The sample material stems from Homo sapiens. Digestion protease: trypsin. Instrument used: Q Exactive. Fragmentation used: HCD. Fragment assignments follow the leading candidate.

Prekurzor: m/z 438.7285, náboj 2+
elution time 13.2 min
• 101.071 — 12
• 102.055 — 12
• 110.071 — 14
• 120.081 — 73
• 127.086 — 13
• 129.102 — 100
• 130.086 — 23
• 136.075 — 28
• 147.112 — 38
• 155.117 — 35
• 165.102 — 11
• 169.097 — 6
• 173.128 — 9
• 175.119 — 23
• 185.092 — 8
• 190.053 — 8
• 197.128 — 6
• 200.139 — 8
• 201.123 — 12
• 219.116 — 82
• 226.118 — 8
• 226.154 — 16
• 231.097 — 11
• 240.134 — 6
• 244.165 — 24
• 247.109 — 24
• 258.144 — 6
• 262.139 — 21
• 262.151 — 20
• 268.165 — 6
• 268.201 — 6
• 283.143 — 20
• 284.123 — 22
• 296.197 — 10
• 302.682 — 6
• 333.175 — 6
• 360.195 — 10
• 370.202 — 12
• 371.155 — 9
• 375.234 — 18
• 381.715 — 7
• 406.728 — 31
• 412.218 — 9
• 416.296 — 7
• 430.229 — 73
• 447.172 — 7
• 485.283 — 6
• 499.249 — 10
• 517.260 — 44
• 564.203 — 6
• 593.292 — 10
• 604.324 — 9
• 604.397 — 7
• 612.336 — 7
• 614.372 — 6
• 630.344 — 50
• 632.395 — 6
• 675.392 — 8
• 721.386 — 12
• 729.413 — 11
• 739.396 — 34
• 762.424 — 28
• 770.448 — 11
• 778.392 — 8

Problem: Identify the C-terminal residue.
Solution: Lysine, written K.

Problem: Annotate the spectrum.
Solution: y1 +K = 147.112 | y2 +D = 262.139 | y3 +A = 333.175 | y4 +P = 430.229 | y5 +S = 517.260 | y6 +L = 630.344 | y7 +V = 729.413 | b2 +M[Oxidation]V = 247.109 | b3 +L = 360.195 | y1-H2O = 129.102 | y1-NH3 = 130.086 | y4-H2O = 412.218 | y5-H2O = 499.249 | y6-H2O = 612.336 | b3-CH4SO = 296.197 | a2 = 219.116 | prec-CH4SO++ = 406.728 | internal PAD = 284.123 | internal SPAD = 371.155

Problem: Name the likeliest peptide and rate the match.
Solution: M[Oxidation]VLSPADK
Probability: 0.99

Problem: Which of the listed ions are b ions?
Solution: b2 and b3.